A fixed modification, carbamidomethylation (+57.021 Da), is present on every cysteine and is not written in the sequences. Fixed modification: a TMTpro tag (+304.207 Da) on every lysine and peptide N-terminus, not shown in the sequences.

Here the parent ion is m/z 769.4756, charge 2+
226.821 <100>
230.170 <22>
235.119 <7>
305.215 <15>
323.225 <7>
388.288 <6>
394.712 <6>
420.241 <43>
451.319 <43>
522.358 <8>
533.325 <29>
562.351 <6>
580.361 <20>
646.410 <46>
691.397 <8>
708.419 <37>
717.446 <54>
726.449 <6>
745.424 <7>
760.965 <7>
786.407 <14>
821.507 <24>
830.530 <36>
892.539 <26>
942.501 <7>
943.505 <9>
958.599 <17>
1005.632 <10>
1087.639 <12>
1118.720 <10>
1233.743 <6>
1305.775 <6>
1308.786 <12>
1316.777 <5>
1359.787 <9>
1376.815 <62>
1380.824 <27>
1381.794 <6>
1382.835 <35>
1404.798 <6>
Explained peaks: whole tag = 305.215; b1 = 420.241; y1 = 451.319; b2 = 533.325; y2-18 = 562.351; y2 = 580.361; b3 = 646.410; y3-17 = 691.397; y3 = 708.419; b4 = 717.446; prec-17^2 = 760.965; y4 = 821.507; b5 = 830.530; y5 = 892.539; b6 = 958.599; y6 = 1005.632; b7 = 1087.639; y7 = 1118.720
ID: DLLALQEK
Chance of being right: 99%
Competing matches: none
Elemental formula: C57[13C]14H122N12[15N]4O20
Calculated monoisotopic mass: 1536.9372 Da
Cleavages seen: 7 of 7

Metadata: Proteins were subjected to digestion with trypsin. Measurements were performed with Orbitrap Fusion Lumos as the instrument.